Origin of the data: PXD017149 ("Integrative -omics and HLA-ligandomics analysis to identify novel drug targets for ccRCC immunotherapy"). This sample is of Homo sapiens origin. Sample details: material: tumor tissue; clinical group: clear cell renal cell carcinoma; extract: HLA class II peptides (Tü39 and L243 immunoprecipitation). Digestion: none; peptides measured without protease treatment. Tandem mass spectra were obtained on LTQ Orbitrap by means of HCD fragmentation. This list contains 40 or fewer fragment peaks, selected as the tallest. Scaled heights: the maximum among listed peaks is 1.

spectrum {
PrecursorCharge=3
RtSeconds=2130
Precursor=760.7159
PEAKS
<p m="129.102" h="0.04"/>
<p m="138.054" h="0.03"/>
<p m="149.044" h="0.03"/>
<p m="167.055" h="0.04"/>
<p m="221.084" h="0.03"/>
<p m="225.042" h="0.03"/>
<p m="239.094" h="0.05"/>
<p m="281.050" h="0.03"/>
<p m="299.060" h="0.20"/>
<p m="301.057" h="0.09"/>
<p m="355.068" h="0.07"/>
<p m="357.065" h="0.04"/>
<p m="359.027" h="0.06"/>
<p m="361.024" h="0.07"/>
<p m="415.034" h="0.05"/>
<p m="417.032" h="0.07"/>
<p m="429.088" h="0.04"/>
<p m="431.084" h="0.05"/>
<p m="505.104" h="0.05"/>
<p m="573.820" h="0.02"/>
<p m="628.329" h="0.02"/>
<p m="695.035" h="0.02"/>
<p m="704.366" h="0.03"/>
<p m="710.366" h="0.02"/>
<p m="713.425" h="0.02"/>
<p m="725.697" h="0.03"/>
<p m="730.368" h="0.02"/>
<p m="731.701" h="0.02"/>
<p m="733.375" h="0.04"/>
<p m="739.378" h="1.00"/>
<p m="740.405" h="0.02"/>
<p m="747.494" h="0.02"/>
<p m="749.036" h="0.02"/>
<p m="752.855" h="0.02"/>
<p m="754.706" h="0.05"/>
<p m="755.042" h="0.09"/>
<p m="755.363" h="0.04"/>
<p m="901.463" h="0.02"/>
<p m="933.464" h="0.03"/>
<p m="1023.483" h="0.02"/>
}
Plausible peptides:
  GSNRGASQAGM[Oxidation]TGYGRPRQIIS (low, 60%)
  none of these (low, 40%)
Peak assignments: parent-CH4SO+++ at 739.378 | parent-NH3+++ at 755.042 | parent-H2O+++ at 754.706 | y18++ at 933.464 | y10++ at 573.820 | y6 at 713.425 | y18-CH4SO++ at 901.463